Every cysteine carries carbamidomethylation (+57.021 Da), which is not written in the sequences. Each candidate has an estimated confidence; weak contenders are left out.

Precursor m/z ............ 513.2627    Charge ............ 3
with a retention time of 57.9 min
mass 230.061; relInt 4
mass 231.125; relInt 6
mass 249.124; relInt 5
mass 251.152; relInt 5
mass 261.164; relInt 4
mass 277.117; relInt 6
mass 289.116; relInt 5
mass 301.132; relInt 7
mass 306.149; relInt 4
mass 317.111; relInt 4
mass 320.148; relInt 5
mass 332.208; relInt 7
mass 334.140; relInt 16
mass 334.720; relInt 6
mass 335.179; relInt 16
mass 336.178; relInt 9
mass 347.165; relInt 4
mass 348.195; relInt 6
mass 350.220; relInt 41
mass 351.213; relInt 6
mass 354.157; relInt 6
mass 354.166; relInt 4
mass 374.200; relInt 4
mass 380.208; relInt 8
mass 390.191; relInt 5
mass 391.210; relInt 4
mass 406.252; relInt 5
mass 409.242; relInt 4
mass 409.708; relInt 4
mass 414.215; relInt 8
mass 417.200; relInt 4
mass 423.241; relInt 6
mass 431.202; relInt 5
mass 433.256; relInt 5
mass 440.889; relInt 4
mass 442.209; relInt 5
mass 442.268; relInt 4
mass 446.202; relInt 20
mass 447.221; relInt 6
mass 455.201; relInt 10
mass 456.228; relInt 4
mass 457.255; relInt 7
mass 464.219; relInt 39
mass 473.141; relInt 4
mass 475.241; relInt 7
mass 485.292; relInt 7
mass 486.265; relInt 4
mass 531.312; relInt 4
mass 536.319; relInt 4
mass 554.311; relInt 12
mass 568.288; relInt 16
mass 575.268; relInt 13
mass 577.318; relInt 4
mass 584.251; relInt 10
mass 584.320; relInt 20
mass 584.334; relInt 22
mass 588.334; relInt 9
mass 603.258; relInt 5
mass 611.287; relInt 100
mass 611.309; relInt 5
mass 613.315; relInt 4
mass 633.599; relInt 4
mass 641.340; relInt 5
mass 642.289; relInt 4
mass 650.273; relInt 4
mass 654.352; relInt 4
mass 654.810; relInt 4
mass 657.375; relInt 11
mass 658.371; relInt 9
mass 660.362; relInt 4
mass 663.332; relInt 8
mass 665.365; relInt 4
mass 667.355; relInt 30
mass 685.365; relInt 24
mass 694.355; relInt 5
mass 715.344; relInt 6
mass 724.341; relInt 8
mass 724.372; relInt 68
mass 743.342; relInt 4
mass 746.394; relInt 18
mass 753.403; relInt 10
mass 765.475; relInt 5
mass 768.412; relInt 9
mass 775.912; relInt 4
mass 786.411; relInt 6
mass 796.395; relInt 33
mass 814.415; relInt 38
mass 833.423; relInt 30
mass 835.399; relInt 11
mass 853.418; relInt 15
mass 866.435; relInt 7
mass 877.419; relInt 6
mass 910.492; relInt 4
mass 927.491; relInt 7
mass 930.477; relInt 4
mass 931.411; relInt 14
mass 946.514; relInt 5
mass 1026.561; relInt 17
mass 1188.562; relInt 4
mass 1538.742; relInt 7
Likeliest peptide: VLHYATELFEGMK
Estimated probability: 0.99
PTMs: none
Formula: C71H108N16O20S
Calculated monoisotopic mass: 1536.7647 Da
Matched intensity: 51%
Cleavages seen: 7 of 12
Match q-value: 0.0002
Measured neutral mass: 1536.766 Da
Assigned peaks:
ion	m/z
y3 +GMK	335.179
y4 +E	464.219
y5 +F	611.287
y5²⁺	306.149
y6 +L	724.372
y7 +E	853.418
y10 +YAT	1188.562
b3 +VLH	350.220
b5 +YA	584.320
b6 +T	685.365
b7 +E	814.415
b8 +L	927.491
y4-H2O	446.202
y7-H2O	835.399
y11-NH3²⁺	654.810
b3-H2O	332.208
b6-H2O	667.355
b7-H2O	796.395
a6	657.375
int(FE-CO)	249.124
int(LH)	251.152
int(FE)	277.117
int(HY)	301.132
int(FEG)	334.140
int(LHY)	414.215

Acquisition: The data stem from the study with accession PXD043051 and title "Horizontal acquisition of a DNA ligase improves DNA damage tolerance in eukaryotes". The origin of the sample is Adineta vaga. Conditions of this sample: material: whole animal soluble protein extract. The digesting enzyme was trypsin. Recorded on timsTOF Pro.